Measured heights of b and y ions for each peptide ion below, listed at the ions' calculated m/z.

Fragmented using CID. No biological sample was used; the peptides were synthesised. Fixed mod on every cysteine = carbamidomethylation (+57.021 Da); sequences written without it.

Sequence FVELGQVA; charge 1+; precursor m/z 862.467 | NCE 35
317.182 1 y3
376.187 2 b3
487.287 7 y5
489.271 6 b4
546.292 3 b5
616.330 7 y6
674.351 28 b6
773.419 100 b7

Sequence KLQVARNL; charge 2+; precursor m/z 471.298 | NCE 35
242.186 17 b2
246.145 3 y2
348.729 6 b6^2+
350.709 1 y6^2+
370.245 7 b3
402.246 8 y3
405.751 23 b7^2+
407.251 9 y7^2+
540.350 3 b5
572.352 48 y5
696.452 4 b6
700.410 100 y6
813.494 73 y7

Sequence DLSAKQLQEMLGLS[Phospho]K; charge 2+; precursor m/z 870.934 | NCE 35
314.111 3 y2
316.150 2 b3
378.716 1 b7^2+
387.187 4 b4
427.195 2 y3
442.745 1 b8^2+
484.217 9 y4
493.225 1 y8^2+
507.267 1 b9^2+
515.282 3 b5
572.787 3 b10^2+
597.301 8 y5
613.796 2 y10^2+
629.329 9 b11^2+
643.341 12 b6
657.840 5 b12^2+
677.844 5 y11^2+
713.362 5 y12^2+
714.382 38 b13^2+
728.341 11 y6
756.425 9 b7
756.878 8 y13^2+
797.881 8 b14^2+
813.420 100 y14^2+
857.384 6 y7
884.484 8 b8
1013.526 9 b9
1098.526 5 y9
1144.567 8 b10
1226.585 3 y10
1257.651 15 b11
1314.672 4 b12
1354.680 2 y11
1427.756 8 b13

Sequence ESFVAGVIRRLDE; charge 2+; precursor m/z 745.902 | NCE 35
364.150 7 b3
463.219 5 b4
514.796 1 y9^2+
532.273 3 y4
534.256 2 b5
558.320 8 b10^2+
591.277 3 b6
614.862 4 b11^2+
637.864 3 y11^2+
672.375 100 b12^2+
681.380 56 y12^2+
688.374 1 y5
690.346 4 b7
957.548 1 y8
959.531 2 b9

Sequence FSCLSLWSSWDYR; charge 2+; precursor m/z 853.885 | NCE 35
338.182 22 y2
395.138 5 b3
453.209 11 y3
508.222 6 b4
595.254 4 b5
600.278 3 y9^2+
639.289 19 y4
708.339 16 b6
726.321 40 y5
736.835 8 y11^2+
780.351 3 y12^2+
813.353 100 y6
894.418 21 b7
981.450 12 b8
999.432 100 y7
1068.482 5 b9
1112.516 29 y8
1199.548 45 y9
1254.561 4 b10
1312.632 9 y10
1369.588 10 b11
1472.663 1 y11
1532.651 2 b12

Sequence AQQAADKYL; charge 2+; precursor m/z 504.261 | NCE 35
200.103 56 b2
295.165 46 y2
305.166 3 y5^2+
328.162 30 b3
357.182 14 b7^2+
399.199 39 b4
404.714 30 y7^2+
423.260 32 y3
438.714 72 b8^2+
468.743 10 y8^2+
470.236 31 b5
538.287 37 y4
585.263 31 b6
609.324 55 y5
680.361 72 y6
713.358 56 b7
808.420 100 y7
876.421 76 b8

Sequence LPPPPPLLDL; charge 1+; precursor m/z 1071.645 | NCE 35
667.403 22 y6
764.455 14 y7
825.523 3 b8
861.508 100 y8
940.550 3 b9
958.561 11 y9